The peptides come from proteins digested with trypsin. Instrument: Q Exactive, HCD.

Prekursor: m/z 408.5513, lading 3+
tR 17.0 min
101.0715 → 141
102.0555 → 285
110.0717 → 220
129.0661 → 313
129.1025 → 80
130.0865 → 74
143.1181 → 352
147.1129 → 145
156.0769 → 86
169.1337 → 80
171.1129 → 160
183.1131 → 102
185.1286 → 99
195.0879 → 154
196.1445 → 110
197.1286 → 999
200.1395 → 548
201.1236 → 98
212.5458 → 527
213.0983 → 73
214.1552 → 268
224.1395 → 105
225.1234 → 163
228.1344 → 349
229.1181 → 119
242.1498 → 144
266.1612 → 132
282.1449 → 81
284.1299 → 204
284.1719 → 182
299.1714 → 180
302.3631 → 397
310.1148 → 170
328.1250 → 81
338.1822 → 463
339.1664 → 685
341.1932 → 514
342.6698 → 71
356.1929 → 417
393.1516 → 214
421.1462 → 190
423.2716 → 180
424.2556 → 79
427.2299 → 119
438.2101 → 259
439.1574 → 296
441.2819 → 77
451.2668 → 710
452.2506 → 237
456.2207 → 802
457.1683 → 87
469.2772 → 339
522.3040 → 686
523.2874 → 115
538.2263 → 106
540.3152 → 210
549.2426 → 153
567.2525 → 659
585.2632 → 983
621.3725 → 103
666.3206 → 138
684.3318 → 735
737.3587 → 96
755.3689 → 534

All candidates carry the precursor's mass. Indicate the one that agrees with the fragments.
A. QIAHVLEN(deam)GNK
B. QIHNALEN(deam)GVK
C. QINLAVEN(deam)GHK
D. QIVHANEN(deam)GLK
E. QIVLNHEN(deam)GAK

Choice C (QINLAVEN(deam)GHK).

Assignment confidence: 99%
Fragment assignments:
* 101.0715 = a1
* 102.0555 = imm. E
* 110.0717 = imm. H
* 129.1025 = y1-H2O
* 130.0865 = y1-NH3
* 143.1181 = AV-CO internal
* 147.1129 = y1
* 171.1129 = AV internal
* 185.1286 = LA internal
* 195.0879 = GH internal
* 200.1395 = IN-CO internal
* 201.1236 = VE-CO internal
* 214.1552 = a2
* 224.1395 = b2-H2O
* 225.1234 = b2-NH3
* 228.1344 = IN internal
* 229.1181 = VE internal
* 242.1498 = b2
* 266.1612 = y2-H2O
* 284.1299 = y5-H2O²⁺
* 284.1719 = y2
* 299.1714 = NLA internal
* 310.1148 = N(deam)GH internal
* 338.1822 = b3-H2O
* 339.1664 = b3-NH3
* 341.1932 = y3
* 342.6698 = y6²⁺
* 356.1929 = b3
* 438.2101 = y4-H2O
* 439.1574 = EN(deam)GH internal
* 441.2819 = a4
* 451.2668 = b4-H2O
* 452.2506 = b4-NH3
* 456.2207 = y4
* 469.2772 = b4
* 522.3040 = b5-H2O
* 523.2874 = b5-NH3
* 540.3152 = b5
* 567.2525 = y5-H2O
* 585.2632 = y5
* 621.3725 = b6-H2O
* 666.3206 = y6-H2O
* 684.3318 = y6
* 737.3587 = y7-H2O
* 755.3689 = y7